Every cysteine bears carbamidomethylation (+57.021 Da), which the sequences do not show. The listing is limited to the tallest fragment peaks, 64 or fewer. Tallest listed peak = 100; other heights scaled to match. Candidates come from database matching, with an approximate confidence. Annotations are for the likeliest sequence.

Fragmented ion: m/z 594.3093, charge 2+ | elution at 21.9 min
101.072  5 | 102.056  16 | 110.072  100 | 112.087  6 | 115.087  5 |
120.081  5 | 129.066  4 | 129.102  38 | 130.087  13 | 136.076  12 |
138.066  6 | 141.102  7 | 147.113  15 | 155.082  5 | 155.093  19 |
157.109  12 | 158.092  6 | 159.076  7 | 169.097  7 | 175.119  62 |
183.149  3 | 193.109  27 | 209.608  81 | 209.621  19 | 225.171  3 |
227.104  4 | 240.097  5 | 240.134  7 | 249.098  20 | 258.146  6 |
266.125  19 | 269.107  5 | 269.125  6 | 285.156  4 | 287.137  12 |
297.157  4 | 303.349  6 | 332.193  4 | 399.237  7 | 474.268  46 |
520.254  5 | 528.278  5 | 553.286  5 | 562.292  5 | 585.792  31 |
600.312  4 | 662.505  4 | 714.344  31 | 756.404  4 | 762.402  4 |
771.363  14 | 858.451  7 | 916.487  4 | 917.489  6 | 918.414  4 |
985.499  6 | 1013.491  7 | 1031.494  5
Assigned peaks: y1 +R = 175.119, y4 +GIE = 474.268, y8 = 918.414, y9 +I = 1031.494, b3 +RIE = 399.237, b4 +E = 528.278, b6 +AD = 714.344, b7 +G = 771.363, b9 +IE = 1013.491, y1-H2O = 157.109, y1-NH3 = 158.092, y2-NH3 = 287.137, a9 = 985.499, precursor-NH3²⁺ = 585.792, imm E = 102.056, imm R-NH3 = 112.087
Ranked matches:
1. RIEEADGIER, 90%
Modified residues: none
Molecular formula: C48H82N16O19
Calculated mass: 1186.5942 Da
Precursor mass error: +8.3 ppm
Bonds covered: 7 of 9
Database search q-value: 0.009
Stretches of unproven order: A5-D6, I8-E9

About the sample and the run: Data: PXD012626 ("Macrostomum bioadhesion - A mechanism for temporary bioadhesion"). The material is from Macrostomum lignano. Experimental condition: strain: DV1; material: tail tissue; extract: deglycosylated. Digested with trypsin. MS instrument: Q Exactive | fragmentation: HCD.